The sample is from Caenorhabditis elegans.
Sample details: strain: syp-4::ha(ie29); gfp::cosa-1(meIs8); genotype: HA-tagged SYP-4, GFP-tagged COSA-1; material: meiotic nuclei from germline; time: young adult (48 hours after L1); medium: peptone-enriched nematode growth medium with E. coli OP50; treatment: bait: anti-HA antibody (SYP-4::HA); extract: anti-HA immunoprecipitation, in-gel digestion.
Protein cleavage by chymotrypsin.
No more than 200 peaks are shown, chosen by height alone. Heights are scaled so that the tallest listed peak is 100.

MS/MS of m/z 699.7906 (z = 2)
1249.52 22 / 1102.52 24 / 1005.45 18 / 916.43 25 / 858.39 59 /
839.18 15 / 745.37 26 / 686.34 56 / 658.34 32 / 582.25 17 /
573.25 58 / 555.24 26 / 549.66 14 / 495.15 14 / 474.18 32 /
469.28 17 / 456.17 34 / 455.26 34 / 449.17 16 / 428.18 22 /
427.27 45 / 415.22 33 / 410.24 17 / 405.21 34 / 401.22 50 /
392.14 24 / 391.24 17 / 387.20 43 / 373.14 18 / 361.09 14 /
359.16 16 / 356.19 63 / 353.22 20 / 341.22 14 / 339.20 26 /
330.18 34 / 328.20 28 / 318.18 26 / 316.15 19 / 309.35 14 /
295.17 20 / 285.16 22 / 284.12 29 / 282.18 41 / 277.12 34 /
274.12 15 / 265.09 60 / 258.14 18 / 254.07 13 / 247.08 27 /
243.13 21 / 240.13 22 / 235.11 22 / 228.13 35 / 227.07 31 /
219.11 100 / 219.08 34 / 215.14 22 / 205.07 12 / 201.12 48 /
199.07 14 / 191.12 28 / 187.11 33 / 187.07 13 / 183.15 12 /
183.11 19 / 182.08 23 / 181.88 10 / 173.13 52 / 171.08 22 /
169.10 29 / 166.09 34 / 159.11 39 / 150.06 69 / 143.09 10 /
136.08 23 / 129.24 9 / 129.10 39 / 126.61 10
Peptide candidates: {"KDDDVIGDFEDM": "99%"}
Calculated mass: 1397.5657 Da; Precursor mass error: +0.7 ppm; Matched intensity: 25%; Taxon: Caenorhabditis elegans; Termini: one end was not made by the enzyme; Order taken from the database: K1-D3, G7-D8
Explained peaks:
150.06 → y1
247.08 → y2-H2O
265.09 → y2
359.16 → b3
392.14 → int DFE
449.17 → int GDFE
456.17 → b4-H2O
474.18 → b4
555.24 → b5-H2O
573.25 → b5
658.34 → a6
686.34 → b6
858.39 → b8
1005.45 → b9
1249.52 → b11